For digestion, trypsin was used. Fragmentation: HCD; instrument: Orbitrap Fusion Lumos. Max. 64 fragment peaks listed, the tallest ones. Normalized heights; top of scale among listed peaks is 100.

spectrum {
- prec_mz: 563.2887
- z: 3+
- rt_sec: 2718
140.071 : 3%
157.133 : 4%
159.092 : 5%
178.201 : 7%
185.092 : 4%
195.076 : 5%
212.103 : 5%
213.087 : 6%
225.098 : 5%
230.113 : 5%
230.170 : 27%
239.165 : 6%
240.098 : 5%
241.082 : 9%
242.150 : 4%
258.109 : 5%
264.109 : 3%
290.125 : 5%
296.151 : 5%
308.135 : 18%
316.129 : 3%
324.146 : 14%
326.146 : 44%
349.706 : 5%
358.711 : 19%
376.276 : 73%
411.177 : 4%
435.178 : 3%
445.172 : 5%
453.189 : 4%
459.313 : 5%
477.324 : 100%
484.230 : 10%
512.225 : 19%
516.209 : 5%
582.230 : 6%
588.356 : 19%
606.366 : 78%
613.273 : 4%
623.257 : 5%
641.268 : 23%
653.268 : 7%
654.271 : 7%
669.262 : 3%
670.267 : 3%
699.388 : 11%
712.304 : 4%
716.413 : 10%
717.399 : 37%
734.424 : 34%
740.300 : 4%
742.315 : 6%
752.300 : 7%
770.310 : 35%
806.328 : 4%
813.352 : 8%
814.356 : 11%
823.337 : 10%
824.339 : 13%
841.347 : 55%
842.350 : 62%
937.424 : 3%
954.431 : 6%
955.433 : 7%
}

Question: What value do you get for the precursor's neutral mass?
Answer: 1686.844 Da = 3 × (m/z − 1.00728).

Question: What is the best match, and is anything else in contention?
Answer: TSHWEEAIQETK(tmt)
Match confidence: 99%
Other possibilities: none

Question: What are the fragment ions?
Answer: 159.092 [Imm-W], 225.098 [internal SH], 230.113 [internal QE-28], 230.170 [cleaved tag], 239.165 [y2^2], 240.098 [internal QE-18], 242.150 [internal IQ], 258.109 [internal QE], 296.151 [internal HW-28], 308.135 [b3-18], 316.129 [internal WE], 324.146 [internal HW], 326.146 [b3], 358.711 [y4-18^2], 376.276 [y1], 411.177 [internal SHW], 435.178 [internal HWE-18], 445.172 [internal WEE], 453.189 [internal HWE], 459.313 [y2-18], 477.324 [y2], 484.230 [a4], 512.225 [b4], 516.209 [internal WEEA], 582.230 [internal HWEE], 588.356 [y3-18], 606.366 [y3], 613.273 [a5], 623.257 [b5-18], 641.268 [b5], 716.413 [y4-18], 717.399 [y4-17], 734.424 [y4], 742.315 [a6], 752.300 [b6-18], 770.310 [b6], 813.352 [a7], 823.337 [b7-18], 841.347 [b7], 954.431 [b8]